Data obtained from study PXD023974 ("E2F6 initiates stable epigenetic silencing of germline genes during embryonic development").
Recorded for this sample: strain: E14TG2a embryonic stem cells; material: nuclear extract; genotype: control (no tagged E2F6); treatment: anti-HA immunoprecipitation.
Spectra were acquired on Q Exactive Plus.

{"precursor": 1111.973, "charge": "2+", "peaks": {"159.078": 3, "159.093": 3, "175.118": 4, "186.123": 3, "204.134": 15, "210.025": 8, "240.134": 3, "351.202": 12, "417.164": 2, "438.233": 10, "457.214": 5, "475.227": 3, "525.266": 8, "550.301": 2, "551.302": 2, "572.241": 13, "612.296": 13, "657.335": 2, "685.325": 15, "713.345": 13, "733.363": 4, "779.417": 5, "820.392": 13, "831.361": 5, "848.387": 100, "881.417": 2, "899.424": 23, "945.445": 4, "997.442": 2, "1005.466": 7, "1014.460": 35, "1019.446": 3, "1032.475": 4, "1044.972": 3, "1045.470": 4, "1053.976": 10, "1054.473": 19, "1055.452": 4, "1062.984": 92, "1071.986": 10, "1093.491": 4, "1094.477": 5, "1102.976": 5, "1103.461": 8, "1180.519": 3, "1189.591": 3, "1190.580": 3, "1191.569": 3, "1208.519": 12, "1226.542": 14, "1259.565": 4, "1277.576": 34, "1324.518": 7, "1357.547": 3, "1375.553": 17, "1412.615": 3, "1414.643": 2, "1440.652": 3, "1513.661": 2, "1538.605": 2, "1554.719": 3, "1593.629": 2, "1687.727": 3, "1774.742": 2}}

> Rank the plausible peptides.
DANRDLYPS[+79.9663]PDWTSSSFGK
ID confidence: high

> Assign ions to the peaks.
159.078 is a2, 159.093 is Imm-W, 186.123 is y2-H2O, 204.134 is y2, 351.202 is y3, 438.233 is y4, 457.214 is b4, 525.266 is y5, 572.241 is b5, 612.296 is y6, 657.335 is a6, 685.325 is b6, 713.345 is y7, 820.392 is a7, 831.361 is b7-NH3, 848.387 is b7, 881.417 is y8-H2O, 899.424 is y8, 945.445 is b8, 1005.466 is y18-H3PO4++, 1062.984 is parent-H3PO4++, 1093.491 is y10-H2O, 1094.477 is y10-NH3, 1103.461 is parent-NH3++, 1180.519 is y11-H3PO4, 1226.542 is b11-H3PO4, 1277.576 is y12-H3PO4, 1324.518 is b11, 1357.547 is y12-H2O, 1375.553 is y12, 1412.615 is b12-H3PO4, 1440.652 is y13-H3PO4, 1513.661 is b13-H3PO4, 1538.605 is y13, 1593.629 is b13-H2O, 1687.727 is b15-H3PO4